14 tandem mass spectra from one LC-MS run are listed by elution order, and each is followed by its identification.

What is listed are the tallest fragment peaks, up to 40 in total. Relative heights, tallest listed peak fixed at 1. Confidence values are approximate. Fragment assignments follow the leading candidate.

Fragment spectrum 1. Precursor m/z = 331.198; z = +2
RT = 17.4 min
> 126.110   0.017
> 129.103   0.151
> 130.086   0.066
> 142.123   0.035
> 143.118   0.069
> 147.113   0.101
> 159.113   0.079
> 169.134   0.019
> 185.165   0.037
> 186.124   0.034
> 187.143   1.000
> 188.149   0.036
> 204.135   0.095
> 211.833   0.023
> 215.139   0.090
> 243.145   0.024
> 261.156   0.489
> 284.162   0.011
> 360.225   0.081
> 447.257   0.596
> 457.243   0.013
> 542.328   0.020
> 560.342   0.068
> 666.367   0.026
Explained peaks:
* 147.113 = y1 +K
* 204.135 = y2 +G
* 261.156 = y3 +G
* 360.225 = y4 +V
* 447.257 = y5 +S
* 560.342 = y6 +L
* 215.139 = b2 +TL
* 129.103 = y1-H2O
* 130.086 = y1-NH3
* 186.124 = y2-H2O
* 243.145 = y3-H2O
* 542.328 = y6-H2O
* 284.162 = b3-H2O
* 187.143 = a2
Interpretation: TLSVGGK - secure

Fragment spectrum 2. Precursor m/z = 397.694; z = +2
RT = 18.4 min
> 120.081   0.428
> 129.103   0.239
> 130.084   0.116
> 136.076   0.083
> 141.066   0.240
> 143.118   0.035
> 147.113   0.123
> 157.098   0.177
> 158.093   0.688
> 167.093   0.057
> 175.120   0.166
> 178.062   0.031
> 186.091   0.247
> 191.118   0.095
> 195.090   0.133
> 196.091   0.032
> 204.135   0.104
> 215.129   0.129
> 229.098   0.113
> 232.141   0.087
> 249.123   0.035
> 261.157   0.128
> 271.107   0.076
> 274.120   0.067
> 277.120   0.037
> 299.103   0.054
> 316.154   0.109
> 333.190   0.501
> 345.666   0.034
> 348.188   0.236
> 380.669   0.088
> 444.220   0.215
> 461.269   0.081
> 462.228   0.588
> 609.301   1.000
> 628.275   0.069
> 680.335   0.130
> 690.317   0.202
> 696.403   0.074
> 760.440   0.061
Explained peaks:
* 175.120 = y1 +R
* 232.141 = y2 +G
* 333.190 = y3 +T
* 462.228 = y4 +E
* 609.301 = y5 +F
* 680.335 = y6 +A
* 444.220 = y4-H2O
* 158.093 = a2
* 249.123 = internal-FE-CO
* 277.120 = internal-FE
* 120.081 = Imm-F
Interpretation: NAFETGR - secure

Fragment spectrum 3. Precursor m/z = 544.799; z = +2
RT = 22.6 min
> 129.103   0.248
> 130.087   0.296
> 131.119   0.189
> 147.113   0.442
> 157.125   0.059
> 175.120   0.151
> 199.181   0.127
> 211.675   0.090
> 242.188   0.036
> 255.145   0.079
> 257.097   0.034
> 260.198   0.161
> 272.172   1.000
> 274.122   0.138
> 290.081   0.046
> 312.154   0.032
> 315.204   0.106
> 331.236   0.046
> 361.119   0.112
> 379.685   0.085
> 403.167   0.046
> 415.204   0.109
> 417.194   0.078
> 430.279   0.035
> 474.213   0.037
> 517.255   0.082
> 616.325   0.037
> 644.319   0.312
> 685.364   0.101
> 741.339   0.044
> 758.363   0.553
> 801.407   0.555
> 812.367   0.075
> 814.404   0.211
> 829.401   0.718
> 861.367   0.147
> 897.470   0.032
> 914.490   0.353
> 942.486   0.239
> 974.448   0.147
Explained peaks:
* 147.113 = y1 +K
* 260.198 = y2 +L
* 331.236 = y3 +A
* 417.194 = b3 +RME
* 474.213 = b4 +G
* 644.319 = b6 +AV
* 758.363 = b7 +N
* 379.685 = b7++
* 829.401 = b8 +A
* 415.204 = b8++
* 942.486 = b9 +L
* 129.103 = y1-H2O
* 130.087 = y1-NH3
* 242.188 = y2-H2O
* 741.339 = b7-NH3
* 812.367 = b8-NH3
* 616.325 = a6
* 801.407 = a8
* 914.490 = a9
Interpretation: RMEGAVNALK - secure

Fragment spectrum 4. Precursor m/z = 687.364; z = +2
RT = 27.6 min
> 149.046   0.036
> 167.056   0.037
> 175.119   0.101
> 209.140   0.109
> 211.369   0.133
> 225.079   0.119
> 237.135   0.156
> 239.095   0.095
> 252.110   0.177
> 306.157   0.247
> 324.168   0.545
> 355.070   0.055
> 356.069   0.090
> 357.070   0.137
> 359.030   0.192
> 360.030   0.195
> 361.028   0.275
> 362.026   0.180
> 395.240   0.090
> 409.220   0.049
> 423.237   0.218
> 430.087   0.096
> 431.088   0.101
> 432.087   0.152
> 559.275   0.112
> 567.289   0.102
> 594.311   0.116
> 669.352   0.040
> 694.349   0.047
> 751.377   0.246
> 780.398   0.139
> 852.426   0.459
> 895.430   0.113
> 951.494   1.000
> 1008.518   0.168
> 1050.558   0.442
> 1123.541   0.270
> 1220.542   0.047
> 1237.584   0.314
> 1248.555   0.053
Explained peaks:
* 175.119 = y1 +R
* 409.220 = y3 +AY
* 694.349 = y6 +GVE
* 751.377 = y7 +G
* 852.426 = y8 +T
* 951.494 = y9 +V
* 1050.558 = y10 +V
* 594.311 = y11++ +H
* 324.168 = b3 +VSH
* 423.237 = b4 +V
* 306.157 = b3-H2O
* 395.240 = a4
* 209.140 = internal-HV-CO
* 237.135 = internal-HV
Interpretation: VSHVVTGGVEAYR - secure
Likely also present: HNDLDNVGYTAR, 2+, precursor 687.83. Ions: b2 252.110, y5 567.289, y7 780.398, y8 895.430, y9 1008.518, y10 1123.541, y11 1237.584

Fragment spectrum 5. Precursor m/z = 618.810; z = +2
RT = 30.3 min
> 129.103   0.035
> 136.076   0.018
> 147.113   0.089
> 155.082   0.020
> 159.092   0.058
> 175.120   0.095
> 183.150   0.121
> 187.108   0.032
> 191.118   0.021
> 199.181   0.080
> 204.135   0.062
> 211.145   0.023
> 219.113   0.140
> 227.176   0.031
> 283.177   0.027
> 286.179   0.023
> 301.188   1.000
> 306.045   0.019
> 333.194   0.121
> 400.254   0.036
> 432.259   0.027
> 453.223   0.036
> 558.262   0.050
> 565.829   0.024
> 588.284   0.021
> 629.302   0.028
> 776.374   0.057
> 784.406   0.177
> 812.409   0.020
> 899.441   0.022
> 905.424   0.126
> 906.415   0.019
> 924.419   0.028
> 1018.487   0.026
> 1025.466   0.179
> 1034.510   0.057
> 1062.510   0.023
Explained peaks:
* 175.120 = y1 +R
* 588.284 = y4 +YSY
* 784.406 = y6 +PV
* 453.223 = b4
* 812.409 = b7 +PVY
* 899.441 = b8 +S
* 1062.510 = b9 +Y
* 155.082 = a2
* 1034.510 = a9
* 136.076 = Imm-Y
Interpretation: [Gln->pyro-Glu]-QANRPVYSYR - probable

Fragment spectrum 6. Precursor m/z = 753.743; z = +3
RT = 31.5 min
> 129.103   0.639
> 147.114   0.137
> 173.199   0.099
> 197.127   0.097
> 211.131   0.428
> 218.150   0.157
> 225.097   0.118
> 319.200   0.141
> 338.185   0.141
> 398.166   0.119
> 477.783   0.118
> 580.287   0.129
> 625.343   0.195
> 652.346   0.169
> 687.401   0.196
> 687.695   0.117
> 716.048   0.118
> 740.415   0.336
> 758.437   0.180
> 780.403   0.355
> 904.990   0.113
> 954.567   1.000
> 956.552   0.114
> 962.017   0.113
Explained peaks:
* 147.114 = y1 +K
* 218.150 = y2 +A
* 319.200 = y3 +T
* 687.401 = y7
* 758.437 = y8 +A
* 954.567 = y10 +PV
* 477.783 = y10++
* 740.415 = y15++
* 716.048 = y21+++
* 338.185 = b3 +ISH
* 652.346 = b6 +NSL
* 780.403 = b7 +Q
* 129.103 = y1-H2O
* 580.287 = b11-H2O++
* 962.017 = b19-H2O++
* 225.097 = internal-SH
* 398.166 = internal-PNGE
Interpretation: ISHNSLQPNGEKPVAPSAITAK - probable

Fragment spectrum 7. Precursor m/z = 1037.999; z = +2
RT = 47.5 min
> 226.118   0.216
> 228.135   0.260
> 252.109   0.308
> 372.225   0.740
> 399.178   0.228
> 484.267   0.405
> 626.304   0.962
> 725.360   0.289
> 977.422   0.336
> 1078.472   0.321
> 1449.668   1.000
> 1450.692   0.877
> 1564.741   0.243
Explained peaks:
* 372.225 = y3 +PQK
* 725.360 = y6 +HDT
* 1449.668 = y12
* 228.135 = b2 +IN
* 626.304 = b5 +FHN
* 226.118 = internal-PQ
* 252.109 = internal-HN
* 399.178 = internal-NFH
Interpretation: INFHNPYAVYMHDTPQK - probable

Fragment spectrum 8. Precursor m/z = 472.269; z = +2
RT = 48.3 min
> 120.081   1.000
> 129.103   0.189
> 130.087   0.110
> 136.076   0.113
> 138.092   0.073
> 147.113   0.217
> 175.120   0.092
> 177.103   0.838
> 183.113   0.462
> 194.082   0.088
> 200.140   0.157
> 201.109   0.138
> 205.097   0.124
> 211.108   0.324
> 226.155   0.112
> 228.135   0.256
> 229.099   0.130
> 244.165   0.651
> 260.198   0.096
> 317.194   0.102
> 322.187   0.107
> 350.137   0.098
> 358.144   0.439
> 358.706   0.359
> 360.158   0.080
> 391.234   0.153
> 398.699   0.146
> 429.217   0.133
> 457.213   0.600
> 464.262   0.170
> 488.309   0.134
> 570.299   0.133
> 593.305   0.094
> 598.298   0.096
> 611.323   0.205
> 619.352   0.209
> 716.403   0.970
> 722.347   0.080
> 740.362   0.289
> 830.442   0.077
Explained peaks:
* 147.113 = y1 +K
* 260.198 = y2 +I
* 488.309 = y4 +EV
* 619.352 = y5 +M
* 716.403 = y6 +P
* 358.706 = y6++
* 830.442 = y7 +N
* 228.135 = b2 +LN
* 129.103 = y1-H2O
* 130.087 = y1-NH3
* 211.108 = b2-NH3
* 200.140 = a2
* 358.144 = internal-PME
* 360.158 = internal-MEV
* 457.213 = internal-PMEV
* 570.299 = internal-PMEVI
Interpretation: LNPMEVIK - secure

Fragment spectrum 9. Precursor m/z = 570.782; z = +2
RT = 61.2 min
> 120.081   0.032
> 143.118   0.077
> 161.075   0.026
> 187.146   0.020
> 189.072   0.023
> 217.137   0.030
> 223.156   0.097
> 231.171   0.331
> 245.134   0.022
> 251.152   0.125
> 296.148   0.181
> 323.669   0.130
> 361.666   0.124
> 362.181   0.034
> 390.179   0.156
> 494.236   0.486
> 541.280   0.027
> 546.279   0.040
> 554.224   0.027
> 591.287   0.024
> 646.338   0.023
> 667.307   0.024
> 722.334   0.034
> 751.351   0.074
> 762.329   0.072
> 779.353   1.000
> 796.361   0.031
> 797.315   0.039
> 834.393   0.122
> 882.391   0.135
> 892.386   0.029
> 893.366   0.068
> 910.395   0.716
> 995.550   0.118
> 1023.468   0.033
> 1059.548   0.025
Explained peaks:
* 231.171 = y2 +LV
* 251.152 = b2 +HI
* 494.236 = b4 +EN
* 591.287 = b5 +P
* 296.148 = b5++
* 722.334 = b6 +M
* 361.666 = b6++
* 779.353 = b7 +G
* 390.179 = b7++
* 910.395 = b8 +M
* 1023.468 = b9 +L
* 362.181 = b3-H2O
* 762.329 = b7-NH3
* 892.386 = b8-H2O
* 893.366 = b8-NH3
* 223.156 = a2
* 751.351 = a7
* 882.391 = a8
* 217.137 = internal-ML-CO
* 245.134 = internal-ML
Interpretation: HIENPMGMLV - secure

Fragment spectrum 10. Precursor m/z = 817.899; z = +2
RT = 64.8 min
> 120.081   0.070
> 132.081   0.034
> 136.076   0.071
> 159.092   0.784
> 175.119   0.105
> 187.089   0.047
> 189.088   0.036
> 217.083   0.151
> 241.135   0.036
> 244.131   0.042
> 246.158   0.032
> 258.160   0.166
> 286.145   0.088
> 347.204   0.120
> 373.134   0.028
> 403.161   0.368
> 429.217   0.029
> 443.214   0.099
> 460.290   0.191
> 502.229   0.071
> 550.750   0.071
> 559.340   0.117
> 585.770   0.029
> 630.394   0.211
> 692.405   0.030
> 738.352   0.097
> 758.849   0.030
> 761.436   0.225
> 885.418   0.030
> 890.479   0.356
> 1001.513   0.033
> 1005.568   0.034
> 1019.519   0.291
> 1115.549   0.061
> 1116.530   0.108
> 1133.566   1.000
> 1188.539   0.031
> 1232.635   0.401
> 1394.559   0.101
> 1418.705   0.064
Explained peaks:
* 175.119 = y1 +R
* 246.158 = y2 +A
* 347.204 = y3 +T
* 460.290 = y4 +L
* 630.394 = y6 +AV
* 761.436 = y7 +M
* 890.479 = y8 +E
* 1019.519 = y9 +E
* 1133.566 = y10 +N
* 1232.635 = y11 +V
* 1418.705 = y12 +W
* 217.083 = b2 +SE
* 403.161 = b3 +W
* 502.229 = b4 +V
* 1001.513 = y9-H2O
* 1115.549 = y10-H2O
* 1116.530 = y10-NH3
* 189.088 = a2
* 373.134 = internal-NEE
* 159.092 = Imm-W
Interpretation: SEWVNEEMAVLTAR - secure

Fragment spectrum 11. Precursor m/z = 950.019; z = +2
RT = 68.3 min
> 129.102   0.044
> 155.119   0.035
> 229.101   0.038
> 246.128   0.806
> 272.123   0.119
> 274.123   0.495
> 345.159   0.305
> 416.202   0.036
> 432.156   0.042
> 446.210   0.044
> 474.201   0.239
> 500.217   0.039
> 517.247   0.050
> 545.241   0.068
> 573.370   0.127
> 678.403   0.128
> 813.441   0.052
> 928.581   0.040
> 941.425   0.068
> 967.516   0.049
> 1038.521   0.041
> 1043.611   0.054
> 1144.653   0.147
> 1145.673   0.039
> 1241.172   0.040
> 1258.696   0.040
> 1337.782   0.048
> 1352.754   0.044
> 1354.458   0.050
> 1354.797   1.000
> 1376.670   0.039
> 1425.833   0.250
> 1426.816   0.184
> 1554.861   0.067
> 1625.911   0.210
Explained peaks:
* 573.370 = y5
* 928.581 = y8 +ELI
* 1043.611 = y9 +D
* 1144.653 = y10 +T
* 1354.797 = y12 +PL
* 1425.833 = y13 +A
* 1554.861 = y14 +E
* 1625.911 = y15 +A
* 274.123 = b2 +C[Carbamidomethyl]I
* 345.159 = b3 +A
* 474.201 = b4 +E
* 545.241 = b5 +A
* 129.102 = y1-H2O
* 1337.782 = y12-NH3
* 246.128 = a2
* 446.210 = a4
* 517.247 = a5
* 272.123 = internal-AEA
Interpretation: C[Carbamidomethyl]IAEAPLTDELINALKK - secure

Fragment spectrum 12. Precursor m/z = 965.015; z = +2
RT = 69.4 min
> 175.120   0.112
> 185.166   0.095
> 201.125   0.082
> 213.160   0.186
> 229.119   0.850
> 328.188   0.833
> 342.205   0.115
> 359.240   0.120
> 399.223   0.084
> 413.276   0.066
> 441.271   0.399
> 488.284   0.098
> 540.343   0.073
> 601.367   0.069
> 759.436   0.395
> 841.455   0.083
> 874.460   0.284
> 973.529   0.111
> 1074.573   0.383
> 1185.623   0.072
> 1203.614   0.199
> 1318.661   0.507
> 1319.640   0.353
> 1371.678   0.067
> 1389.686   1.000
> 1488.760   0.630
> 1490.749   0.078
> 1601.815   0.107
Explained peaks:
* 175.120 = y1 +R
* 359.240 = y3 +AI
* 488.284 = y4 +E
* 601.367 = y5 +I
* 759.436 = y7 +SA
* 874.460 = y8 +D
* 973.529 = y9 +V
* 1074.573 = y10 +T
* 1203.614 = y11 +E
* 1318.661 = y12 +D
* 1389.686 = y13 +A
* 1488.760 = y14 +V
* 1601.815 = y15 +I
* 229.119 = b2 +VE
* 328.188 = b3 +V
* 441.271 = b4 +I
* 540.343 = b5 +V
* 1185.623 = y11-H2O
* 1371.678 = y13-H2O
* 201.125 = a2
* 413.276 = a4
* 185.166 = internal-VI-CO
* 213.160 = internal-VI
* 342.205 = internal-EVI
* 399.223 = internal-IVAD
Interpretation: VEVIVADETVDSAIEAIR - secure

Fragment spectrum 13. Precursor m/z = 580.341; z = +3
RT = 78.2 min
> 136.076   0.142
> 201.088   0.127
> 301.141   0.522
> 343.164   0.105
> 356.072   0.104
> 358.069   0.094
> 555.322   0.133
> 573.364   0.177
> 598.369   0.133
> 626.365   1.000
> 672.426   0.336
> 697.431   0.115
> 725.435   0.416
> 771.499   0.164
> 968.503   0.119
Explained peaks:
* 573.364 = y5
* 672.426 = y6 +V
* 771.499 = y7 +V
* 555.322 = b5
* 626.365 = b6 +A
* 725.435 = b7 +V
* 968.503 = b9 +NE
* 598.369 = a6
* 201.088 = internal-AE
* 343.164 = internal-VNE
Interpretation: RGIDLAVNEVVAELLK - probable

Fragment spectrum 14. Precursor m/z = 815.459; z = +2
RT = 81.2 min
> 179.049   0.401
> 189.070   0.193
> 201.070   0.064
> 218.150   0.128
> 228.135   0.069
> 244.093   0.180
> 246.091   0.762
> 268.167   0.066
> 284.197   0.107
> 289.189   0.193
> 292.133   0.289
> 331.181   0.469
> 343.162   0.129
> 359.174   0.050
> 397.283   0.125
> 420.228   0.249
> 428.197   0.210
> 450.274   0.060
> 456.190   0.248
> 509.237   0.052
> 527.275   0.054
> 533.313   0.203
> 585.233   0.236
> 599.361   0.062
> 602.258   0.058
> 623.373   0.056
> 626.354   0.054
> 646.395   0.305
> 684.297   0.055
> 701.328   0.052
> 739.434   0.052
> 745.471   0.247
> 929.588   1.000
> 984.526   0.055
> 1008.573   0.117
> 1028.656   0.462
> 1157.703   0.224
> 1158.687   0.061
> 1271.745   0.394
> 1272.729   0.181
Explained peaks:
* 218.150 = y2 +AK
* 289.189 = y3 +A
* 420.228 = y4 +M
* 533.313 = y5 +L
* 646.395 = y6 +L
* 745.471 = y7 +V
* 929.588 = y9 +LA
* 1028.656 = y10 +V
* 1157.703 = y11 +E
* 1271.745 = y12 +N
* 189.070 = b2 +MG
* 246.091 = b3 +G
* 359.174 = b4 +L
* 602.258 = b6 +NE
* 701.328 = b7 +V
* 984.526 = b10 +LAV
* 456.190 = b5-NH3
* 585.233 = b6-NH3
* 684.297 = b7-NH3
* 331.181 = a4
* 228.135 = internal-LN
* 244.093 = internal-NE
* 284.197 = internal-VLA
* 343.162 = internal-NEV
* 397.283 = internal-LAVL
Interpretation: MGGLNEVLAVLLMAAK - secure

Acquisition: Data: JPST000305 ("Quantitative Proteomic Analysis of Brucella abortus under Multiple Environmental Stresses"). The sample comes from Brucella abortus. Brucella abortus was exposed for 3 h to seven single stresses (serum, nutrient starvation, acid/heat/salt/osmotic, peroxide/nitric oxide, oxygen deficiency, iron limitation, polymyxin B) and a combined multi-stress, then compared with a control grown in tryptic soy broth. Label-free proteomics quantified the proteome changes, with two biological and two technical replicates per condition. Sample details: strain: 104-M; material: cells. Enzyme: trypsin. Data were collected on Q Exactive.